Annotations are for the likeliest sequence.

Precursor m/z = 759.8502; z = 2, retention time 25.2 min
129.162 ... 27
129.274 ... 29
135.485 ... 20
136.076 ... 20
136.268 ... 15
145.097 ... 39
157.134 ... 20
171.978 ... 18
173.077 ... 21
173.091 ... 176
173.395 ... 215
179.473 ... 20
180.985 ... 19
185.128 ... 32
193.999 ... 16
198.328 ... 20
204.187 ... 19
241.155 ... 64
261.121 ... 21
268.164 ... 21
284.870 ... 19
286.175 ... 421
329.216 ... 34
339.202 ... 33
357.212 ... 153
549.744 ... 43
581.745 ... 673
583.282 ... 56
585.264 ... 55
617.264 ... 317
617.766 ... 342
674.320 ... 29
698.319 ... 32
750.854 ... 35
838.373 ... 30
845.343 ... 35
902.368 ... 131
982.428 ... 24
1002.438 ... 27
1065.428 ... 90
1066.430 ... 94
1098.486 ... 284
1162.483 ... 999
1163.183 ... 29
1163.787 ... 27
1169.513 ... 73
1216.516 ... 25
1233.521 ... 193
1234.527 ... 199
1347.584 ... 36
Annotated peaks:
583.282 y5
698.319 y6
845.343 y7
902.368 y8
1065.428 y9
1162.483 y10
581.745 y10^2
1233.521 y11
617.264 y11^2
173.091 b2
286.175 b3
357.212 b4
838.373 y8-CH4SO
1098.486 y10-CH4SO
549.744 y10-CH4SO^2
1169.513 y11-CH4SO
585.264 y11-CH4SO^2
268.164 b3-H2O
339.202 b4-H2O
145.097 a2
329.216 a4
157.134 internal AI-CO
185.128 internal AI
261.121 internal PY
136.076 immonium Y
617.766 y11^2 13C
1066.430 y9 13C
1234.527 y11 13C
Top candidate: TAIAPYGM[Oxidation]DTYGSR
Chance of being right: 0.99
Modifications: oxidation on M8 | Elemental formula: C65H99N17O23S | Error: +2.5 ppm | Bonds covered: 8 of 13 | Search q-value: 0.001 | Organism: Ferrimicrobium acidiphilum | Measured neutral mass: 1517.686 Da | Specificity: one end was not made by the enzyme | Stretches of unproven order: T1-A2, T10-R14

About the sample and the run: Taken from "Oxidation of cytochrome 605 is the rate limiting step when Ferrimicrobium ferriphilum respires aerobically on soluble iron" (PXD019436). Source organism: Ferrimicrobium acidiphilum DSM 19497. Experimental condition: run type: fraction series; strain: DSM 19497; material: cells; fraction: basic reverse phase fraction 08. Digest: trypsin. Precursors were fragmented using HCD; instrument: Orbitrap Fusion.